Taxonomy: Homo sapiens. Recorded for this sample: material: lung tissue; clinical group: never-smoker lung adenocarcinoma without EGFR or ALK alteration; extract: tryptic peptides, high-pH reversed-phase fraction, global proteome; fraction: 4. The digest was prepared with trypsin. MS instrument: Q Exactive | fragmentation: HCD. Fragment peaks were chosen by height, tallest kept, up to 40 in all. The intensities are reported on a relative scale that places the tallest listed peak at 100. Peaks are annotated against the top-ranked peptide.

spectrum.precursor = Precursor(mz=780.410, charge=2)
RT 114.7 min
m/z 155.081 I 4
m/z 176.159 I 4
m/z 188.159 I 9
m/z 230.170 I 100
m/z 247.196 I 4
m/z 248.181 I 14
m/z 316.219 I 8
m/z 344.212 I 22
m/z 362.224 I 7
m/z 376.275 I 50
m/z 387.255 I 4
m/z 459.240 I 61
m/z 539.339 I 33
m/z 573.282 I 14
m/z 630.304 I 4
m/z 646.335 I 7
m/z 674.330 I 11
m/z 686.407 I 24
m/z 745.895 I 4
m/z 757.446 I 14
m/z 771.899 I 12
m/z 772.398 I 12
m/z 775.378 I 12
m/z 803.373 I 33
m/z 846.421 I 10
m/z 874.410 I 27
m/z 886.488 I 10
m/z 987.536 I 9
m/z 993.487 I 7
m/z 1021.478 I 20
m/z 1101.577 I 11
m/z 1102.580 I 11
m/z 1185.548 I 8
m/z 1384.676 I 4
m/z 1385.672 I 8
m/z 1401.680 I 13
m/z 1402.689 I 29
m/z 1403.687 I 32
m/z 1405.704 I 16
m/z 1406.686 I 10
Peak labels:
| m/z | ion |
|---|---|
| 376.275 | y1 +K[TMT6plex] |
| 539.339 | y2 +Y |
| 686.407 | y3 +F |
| 757.446 | y4 +A |
| 886.488 | y5 +E |
| 987.536 | y6 +T |
| 1101.577 | y7 +N |
| 344.212 | b1 +[TMT6plex]-N |
| 459.240 | b2 +D |
| 573.282 | b3 +N |
| 674.330 | b4 +T |
| 803.373 | b5 +E |
| 874.410 | b6 +A |
| 1021.478 | b7 +F |
| 316.219 | a1 |
| 646.335 | a4 |
| 775.378 | a5 |
| 846.421 | a6 |
| 993.487 | a7 |
| 771.899 | prec-NH3^2+ |
| 230.170 | cleaved tag |
| 772.398 | prec-NH3^2+ iso1 |
| 1102.580 | y7 iso1 |
Possible identities:
  [TMT6plex]-NDNTEAFYK[TMT6plex]	99%
Theoretical neutral mass: 1558.8033 Da | Cleavages seen: 8 of 8 | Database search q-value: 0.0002 | Organism: Homo sapiens | Measured neutral mass: 1558.805 Da